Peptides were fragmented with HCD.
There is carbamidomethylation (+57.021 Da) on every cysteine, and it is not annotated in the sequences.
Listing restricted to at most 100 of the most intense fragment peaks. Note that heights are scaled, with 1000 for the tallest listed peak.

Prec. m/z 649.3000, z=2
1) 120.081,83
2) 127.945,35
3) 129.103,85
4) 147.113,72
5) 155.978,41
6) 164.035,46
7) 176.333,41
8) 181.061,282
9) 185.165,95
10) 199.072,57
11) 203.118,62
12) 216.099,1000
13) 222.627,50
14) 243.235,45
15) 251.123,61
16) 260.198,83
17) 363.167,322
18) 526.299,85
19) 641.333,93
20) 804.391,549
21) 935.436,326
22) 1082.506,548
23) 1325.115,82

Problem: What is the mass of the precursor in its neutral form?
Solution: Neutral mass = 2 × (m/z − 1.00728) = 1296.585 Da.

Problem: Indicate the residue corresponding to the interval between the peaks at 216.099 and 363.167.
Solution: The two peaks differ by 147.068; this matches phenylalanine (F), residue mass 147.068.

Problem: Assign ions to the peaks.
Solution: y1 at 147.113; y2 at 260.198; y4 at 526.299; y5 at 641.333; y6 at 804.391; y7 at 935.436; y8 at 1082.506; b2 at 216.099; b3 at 363.167; y1-H2O at 129.103; b2-NH3 at 199.072; immonium F at 120.081

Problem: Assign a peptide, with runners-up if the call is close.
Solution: SQFMYDEHIK (prob. 99%)

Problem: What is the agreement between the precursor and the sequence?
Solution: We calculate m/z 649.2977, so the error is +3.5 ppm.

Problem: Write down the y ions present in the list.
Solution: y1, y2, y4, y5, y6, y7 and y8.

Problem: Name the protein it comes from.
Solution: WASH complex subunit 4 (WASHC4, Q2M389), residues 854 to 863.